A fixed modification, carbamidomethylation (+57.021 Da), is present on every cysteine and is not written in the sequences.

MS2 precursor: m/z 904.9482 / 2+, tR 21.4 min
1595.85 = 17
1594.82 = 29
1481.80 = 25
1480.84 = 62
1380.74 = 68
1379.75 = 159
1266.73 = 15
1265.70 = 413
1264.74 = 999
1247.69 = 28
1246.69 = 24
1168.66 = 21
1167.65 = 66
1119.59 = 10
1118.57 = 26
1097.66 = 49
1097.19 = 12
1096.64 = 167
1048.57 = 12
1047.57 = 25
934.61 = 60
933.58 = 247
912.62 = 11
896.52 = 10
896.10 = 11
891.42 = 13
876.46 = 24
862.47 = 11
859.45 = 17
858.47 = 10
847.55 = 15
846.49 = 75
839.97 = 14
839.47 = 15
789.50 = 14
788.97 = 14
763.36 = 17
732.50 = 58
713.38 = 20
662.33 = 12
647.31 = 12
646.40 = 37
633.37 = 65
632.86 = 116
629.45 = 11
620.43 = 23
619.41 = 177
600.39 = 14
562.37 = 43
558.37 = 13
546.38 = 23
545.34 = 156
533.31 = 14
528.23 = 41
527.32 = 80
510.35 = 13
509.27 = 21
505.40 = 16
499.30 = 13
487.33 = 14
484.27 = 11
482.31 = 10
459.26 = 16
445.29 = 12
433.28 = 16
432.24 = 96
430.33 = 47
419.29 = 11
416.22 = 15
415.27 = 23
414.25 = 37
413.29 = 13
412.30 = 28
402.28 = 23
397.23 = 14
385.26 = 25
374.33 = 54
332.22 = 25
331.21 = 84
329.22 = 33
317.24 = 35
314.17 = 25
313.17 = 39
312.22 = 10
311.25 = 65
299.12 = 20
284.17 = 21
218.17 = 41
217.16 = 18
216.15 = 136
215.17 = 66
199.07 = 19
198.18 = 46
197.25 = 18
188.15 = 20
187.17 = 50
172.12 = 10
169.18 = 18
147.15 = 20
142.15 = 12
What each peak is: 218.17 -> y2 +AK | 317.24 -> y3 +V | 374.33 -> y4 +G | 505.40 -> y5 +M | 562.37 -> y6 +G | 619.41 -> y7 +G | 732.50 -> y8 +I | 846.49 -> y9 +N | 933.58 -> y10 +S | 1096.64 -> y11 +Y | 1167.65 -> y12 +A | 1264.74 -> y13 +P | 632.86 -> y13++ | 1379.75 -> y14 +D | 1480.84 -> y15 +T | 1594.82 -> y16 +N | 215.17 -> b2 +IT | 329.22 -> b3 +N | 430.33 -> b4 +T | 545.34 -> b5 +D | 876.46 -> b8 +PAY | 1246.69 -> y13-H2O | 198.18 -> b2-NH3 | 311.25 -> b3-H2O | 412.30 -> b4-H2O | 527.32 -> b5-H2O | 187.17 -> a2 | 402.28 -> a4 | 546.38 -> b5 M+1 | 620.43 -> y7 M+1 | 847.55 -> y9 M+1 | 934.61 -> y10 M+1 | 1168.66 -> y12 M+1 | 1265.70 -> y13 M+1 | 1380.74 -> y14 M+1 | 1481.80 -> y15 M+1 | 1595.85 -> y16 M+1
Best candidate: ITNTDPAYSNIGGMGVAK, almost certain, 99%
Calculated mass: 1807.8774 Da | Error: +2.4 ppm | Intensity explained: 72% | Bond coverage: 15 of 17 | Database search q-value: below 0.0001 | Protein match: Phosphoglycerate mutase (Nmar_0537, A9A220) | Residues: 172-189 | Taxon: Nitrosopumilus maritimus | Measured neutral mass: 1807.882 Da | Order taken from the database: I1-T2, A17-K18

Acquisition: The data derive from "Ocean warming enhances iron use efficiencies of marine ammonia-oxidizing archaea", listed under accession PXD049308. Species: Nitrosopumilus maritimus SCM1. Sample details: strain: SCM1; material: whole cells; medium: trace metal clean medium with 1 mM ammonia. Proteins were cut into peptides with trypsin. Which instrument? Orbitrap Fusion. Expect fragment mass errors of up to 0.5 m/z.